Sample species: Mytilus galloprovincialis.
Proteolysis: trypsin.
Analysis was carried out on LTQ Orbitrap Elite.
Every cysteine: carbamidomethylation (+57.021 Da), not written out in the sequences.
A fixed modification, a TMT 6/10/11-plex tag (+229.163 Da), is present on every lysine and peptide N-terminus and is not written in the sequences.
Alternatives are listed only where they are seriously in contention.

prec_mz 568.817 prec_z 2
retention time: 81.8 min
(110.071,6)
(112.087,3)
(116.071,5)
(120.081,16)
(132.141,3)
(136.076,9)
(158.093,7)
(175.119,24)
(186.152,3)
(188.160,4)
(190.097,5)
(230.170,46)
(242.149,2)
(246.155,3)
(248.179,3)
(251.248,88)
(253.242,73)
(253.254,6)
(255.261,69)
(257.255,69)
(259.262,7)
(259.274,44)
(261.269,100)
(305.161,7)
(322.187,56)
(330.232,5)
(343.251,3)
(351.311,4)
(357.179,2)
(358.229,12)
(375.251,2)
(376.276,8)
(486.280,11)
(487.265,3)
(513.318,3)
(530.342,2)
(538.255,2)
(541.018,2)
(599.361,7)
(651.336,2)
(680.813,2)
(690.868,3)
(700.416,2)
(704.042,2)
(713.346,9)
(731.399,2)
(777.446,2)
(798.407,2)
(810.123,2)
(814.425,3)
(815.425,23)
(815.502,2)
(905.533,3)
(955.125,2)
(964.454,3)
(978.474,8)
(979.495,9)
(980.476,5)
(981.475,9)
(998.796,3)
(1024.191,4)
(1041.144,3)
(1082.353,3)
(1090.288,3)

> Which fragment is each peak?
112.087 -> R-NH3 immonium; 120.081 -> F immonium; 158.093 -> y1-NH3+; 175.119 -> y1+; 230.170 -> whole tag; 305.161 -> y2-NH3+; 322.187 -> y2+; 330.232 -> a1+; 358.229 -> b1+; 486.280 -> b2+; 538.255 -> y4+; 599.361 -> b3+; 651.336 -> y5+; 700.416 -> b4+; 798.407 -> b5-NH3+; 815.425 -> b5+

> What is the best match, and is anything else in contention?
* QQLTDFR | almost certain

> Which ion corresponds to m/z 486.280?
m/z 486.280 is due to b2+, that is, the first 2 residues (QQ), charge 1+.

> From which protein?
Cilia- and flagella-associated protein 263 (MGAL_10B007640, A0A8B6G7C8), residues 319 to 325; number of other genes with the same peptide: 1.